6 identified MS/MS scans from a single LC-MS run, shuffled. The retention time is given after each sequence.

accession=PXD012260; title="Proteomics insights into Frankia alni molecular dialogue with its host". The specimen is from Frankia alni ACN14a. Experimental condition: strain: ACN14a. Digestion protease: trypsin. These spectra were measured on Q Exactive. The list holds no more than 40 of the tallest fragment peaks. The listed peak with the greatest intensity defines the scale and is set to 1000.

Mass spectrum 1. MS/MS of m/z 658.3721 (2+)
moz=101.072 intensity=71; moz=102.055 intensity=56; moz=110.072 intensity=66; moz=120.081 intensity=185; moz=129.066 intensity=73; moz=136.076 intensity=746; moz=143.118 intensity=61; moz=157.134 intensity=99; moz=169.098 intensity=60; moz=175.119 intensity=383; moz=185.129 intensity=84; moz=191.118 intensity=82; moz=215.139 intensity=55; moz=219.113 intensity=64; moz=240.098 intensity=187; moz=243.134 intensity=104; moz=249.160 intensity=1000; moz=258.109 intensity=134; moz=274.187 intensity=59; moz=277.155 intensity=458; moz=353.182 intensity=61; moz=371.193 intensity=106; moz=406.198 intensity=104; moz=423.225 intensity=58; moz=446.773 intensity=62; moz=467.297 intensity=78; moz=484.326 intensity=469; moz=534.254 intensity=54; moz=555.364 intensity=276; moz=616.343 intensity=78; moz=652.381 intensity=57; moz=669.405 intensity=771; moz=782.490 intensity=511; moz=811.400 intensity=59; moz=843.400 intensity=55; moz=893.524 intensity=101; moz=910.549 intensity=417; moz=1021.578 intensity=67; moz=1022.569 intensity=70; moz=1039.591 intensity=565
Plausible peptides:
1. YLEQLNAPLVR	0.99
Fragment ions: y1 +R = 175.119 | y2 +V = 274.187 | y4 +PL = 484.326 | y5 +A = 555.364 | y6 +N = 669.405 | y7 +L = 782.490 | y8 +Q = 910.549 | y9 +E = 1039.591 | b2 +YL = 277.155 | b3 +E = 406.198 | b4 +Q = 534.254 | y4-NH3 = 467.297 | y6-NH3 = 652.381 | y8-NH3 = 893.524 | y9-H2O = 1021.578 | y9-NH3 = 1022.569 | a2 = 249.160 | int AP = 169.098 | int LE-CO = 215.139 | int EQ-H2O = 240.098 | int LE = 243.134 | int EQ = 258.109 | int LEQ-H2O = 353.182 | int LEQ = 371.193 | imm(Q) = 101.072 | imm(E) = 102.055 | imm(Y) = 136.076
RT (min): 47.3

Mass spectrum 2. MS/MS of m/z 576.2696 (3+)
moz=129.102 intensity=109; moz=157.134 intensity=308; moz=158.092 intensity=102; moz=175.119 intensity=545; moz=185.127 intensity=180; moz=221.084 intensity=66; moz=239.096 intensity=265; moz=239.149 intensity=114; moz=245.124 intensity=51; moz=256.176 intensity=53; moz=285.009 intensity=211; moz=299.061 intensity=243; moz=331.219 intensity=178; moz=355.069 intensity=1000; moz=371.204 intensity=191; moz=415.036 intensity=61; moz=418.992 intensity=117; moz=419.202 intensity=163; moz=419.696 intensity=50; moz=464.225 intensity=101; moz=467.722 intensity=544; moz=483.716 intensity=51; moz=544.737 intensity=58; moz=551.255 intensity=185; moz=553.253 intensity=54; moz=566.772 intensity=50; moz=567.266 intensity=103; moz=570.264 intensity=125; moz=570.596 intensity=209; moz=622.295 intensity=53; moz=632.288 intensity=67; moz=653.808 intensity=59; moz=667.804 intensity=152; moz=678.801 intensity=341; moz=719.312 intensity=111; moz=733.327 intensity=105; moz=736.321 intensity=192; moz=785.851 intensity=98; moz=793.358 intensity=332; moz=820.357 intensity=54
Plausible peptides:
1. VRDERYDGNASAMSR	0.99
Fragment ions: y1 +R = 175.119 | y4 +AMS = 464.225 | y5 +S = 551.255 | y6 +A = 622.295 | y8 +GN = 793.358 | y12++ = 678.801 | y13++ +D = 736.321 | b2 +VR = 256.176 | b3 +D = 371.204 | b7++ = 467.722 | b9++ +GN = 553.253 | b11++ +AS = 632.288 | b12++ +A = 667.804 | b13++ +M = 733.327 | y1-NH3 = 158.092 | y2-NH3 = 245.124 | y7-NH3 = 719.312 | b2-NH3 = 239.149 | b9-NH3++ = 544.737 | precursor-H2O+++ = 570.264 | precursor-NH3+++ = 570.596
RT (min): 13.6

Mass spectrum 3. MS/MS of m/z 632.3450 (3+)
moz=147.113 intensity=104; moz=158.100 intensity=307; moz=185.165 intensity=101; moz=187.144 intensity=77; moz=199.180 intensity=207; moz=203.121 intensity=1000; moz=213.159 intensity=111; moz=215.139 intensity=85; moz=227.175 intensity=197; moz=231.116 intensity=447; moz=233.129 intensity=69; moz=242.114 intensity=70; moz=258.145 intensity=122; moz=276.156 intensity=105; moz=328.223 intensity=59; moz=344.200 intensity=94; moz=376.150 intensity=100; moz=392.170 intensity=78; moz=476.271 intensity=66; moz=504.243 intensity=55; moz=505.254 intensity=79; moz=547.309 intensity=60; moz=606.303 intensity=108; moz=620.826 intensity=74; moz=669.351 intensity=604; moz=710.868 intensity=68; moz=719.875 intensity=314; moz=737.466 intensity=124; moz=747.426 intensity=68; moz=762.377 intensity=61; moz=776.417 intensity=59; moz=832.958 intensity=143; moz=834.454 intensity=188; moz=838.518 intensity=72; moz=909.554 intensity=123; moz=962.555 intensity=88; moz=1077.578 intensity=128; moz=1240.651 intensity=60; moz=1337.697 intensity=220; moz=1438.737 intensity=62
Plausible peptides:
1. MVIITPYDKSSLASIEK	0.99
Fragment ions: y1 +K = 147.113 | y2 +E = 276.156 | y4 +SI = 476.271 | y5 +A = 547.309 | y7 +SL = 747.426 | y8 +S = 834.454 | y9 +K = 962.555 | y10 +D = 1077.578 | y11 +Y = 1240.651 | y11++ = 620.826 | y12 +P = 1337.697 | y12++ = 669.351 | y13 +T = 1438.737 | y13++ = 719.875 | y14++ +I = 776.417 | y15++ +I = 832.958 | b2 +MV = 231.116 | b3 +I = 344.200 | y2-H2O = 258.145 | y13-H2O++ = 710.868 | a2 = 203.121 | int VI-CO = 185.165 | int IT-CO = 187.144 | int II-CO = 199.180 | int VI = 213.159 | int IT = 215.139 | int II = 227.175 | int IIT = 328.223 | int PYD = 376.150 | int PYDK = 504.243
RT (min): 47.7

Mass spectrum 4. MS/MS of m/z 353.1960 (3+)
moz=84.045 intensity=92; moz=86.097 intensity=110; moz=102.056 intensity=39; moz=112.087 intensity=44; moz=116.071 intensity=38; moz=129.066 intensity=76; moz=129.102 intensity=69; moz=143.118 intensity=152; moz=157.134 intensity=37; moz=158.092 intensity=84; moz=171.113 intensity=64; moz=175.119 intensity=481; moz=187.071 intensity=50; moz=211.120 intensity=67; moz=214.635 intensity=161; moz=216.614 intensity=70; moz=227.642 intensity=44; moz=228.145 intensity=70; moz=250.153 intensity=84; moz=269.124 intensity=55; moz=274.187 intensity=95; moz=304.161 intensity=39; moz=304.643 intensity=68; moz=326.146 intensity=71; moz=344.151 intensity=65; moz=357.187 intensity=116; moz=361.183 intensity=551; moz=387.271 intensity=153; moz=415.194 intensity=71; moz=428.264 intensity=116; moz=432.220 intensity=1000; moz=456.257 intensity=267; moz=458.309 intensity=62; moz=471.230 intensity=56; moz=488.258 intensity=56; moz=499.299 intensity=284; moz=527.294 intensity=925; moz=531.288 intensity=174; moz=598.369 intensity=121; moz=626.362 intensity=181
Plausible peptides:
1. AREVAVAGER	0.99
Fragment ions: y1 +R = 175.119 | y2 +E = 304.161 | y3 +G = 361.183 | y4 +A = 432.220 | y4++ = 216.614 | y5 +V = 531.288 | b2 +AR = 228.145 | b3 +E = 357.187 | b4 +V = 456.257 | b5 +A = 527.294 | b6 +V = 626.362 | y1-NH3 = 158.092 | y4-NH3 = 415.194 | b2-NH3 = 211.120 | a4 = 428.264 | a5 = 499.299 | a6 = 598.369 | int AG = 129.066 | int VA-CO = 143.118 | int VA = 171.113 | int GE = 187.071 | imm(E-H2O) = 84.045 | imm(E) = 102.056 | imm(R-NH3) = 112.087
RT (min): 11.3

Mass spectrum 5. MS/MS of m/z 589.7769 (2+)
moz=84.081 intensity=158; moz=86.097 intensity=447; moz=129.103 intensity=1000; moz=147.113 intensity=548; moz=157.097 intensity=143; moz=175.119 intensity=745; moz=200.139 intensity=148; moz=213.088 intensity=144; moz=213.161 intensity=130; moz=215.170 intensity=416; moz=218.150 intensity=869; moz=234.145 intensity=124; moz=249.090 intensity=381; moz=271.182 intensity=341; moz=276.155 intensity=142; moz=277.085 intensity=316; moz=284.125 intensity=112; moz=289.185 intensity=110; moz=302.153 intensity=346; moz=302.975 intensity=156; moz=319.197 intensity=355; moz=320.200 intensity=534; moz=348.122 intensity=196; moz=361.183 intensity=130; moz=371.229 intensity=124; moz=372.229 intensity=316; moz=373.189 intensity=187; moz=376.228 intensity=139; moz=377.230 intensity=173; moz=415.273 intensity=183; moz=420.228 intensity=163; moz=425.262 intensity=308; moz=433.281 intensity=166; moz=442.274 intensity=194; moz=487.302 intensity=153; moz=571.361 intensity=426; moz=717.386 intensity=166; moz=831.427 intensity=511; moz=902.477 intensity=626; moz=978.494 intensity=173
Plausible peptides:
1. M[+15.9949]EANETAAVAR	0.99
Fragment ions: y1 +R = 175.119 | y5 = 487.302 | y7 +ET = 717.386 | y8 +N = 831.427 | y9 +A = 902.477 | b2 +M[+15.9949]E = 277.085 | b3 +A = 348.122 | b2-CH4SO = 213.088 | b3-CH4SO = 284.125 | a2 = 249.090
RT (min): 14.8

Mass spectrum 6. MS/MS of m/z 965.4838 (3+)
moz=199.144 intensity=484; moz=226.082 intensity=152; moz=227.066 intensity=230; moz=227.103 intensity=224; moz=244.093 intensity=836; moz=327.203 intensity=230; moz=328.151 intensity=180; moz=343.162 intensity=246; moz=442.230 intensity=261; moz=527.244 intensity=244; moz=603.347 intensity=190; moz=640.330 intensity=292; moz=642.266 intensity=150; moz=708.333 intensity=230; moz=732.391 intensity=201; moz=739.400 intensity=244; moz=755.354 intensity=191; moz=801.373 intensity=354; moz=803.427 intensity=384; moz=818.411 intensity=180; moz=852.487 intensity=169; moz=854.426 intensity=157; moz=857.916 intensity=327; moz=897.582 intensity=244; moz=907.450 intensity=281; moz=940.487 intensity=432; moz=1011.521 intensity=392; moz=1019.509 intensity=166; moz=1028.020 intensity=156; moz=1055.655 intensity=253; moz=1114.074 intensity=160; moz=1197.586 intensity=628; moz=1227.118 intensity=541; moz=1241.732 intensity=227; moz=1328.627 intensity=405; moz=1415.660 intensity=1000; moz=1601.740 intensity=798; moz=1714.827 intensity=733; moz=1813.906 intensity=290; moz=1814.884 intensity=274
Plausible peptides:
1. VVQDPETAQLVLWSMGEAHAESVLER	0.99
Fragment ions: y5 = 603.347 | y6 +E = 732.391 | y7 +A = 803.427 | y8 +H = 940.487 | y9 +A = 1011.521 | y11 +GE = 1197.586 | y12 +M = 1328.627 | y13 +S = 1415.660 | y13++ = 708.333 | y14 +W = 1601.740 | y14++ = 801.373 | y15 +L = 1714.827 | y15++ = 857.916 | y16 +V = 1813.906 | y16++ = 907.450 | y18++ +QL = 1028.020 | y20++ +TA = 1114.074 | y22++ +PE = 1227.118 | b2 +VV = 199.144 | b3 +Q = 327.203 | b4 +D = 442.230 | y18-NH3++ = 1019.509 | int PE = 227.103 | int QD = 244.093 | int PET = 328.151 | int VQD = 343.162 | int PETAQ = 527.244 | int PETAQL = 640.330
RT (min): 57.2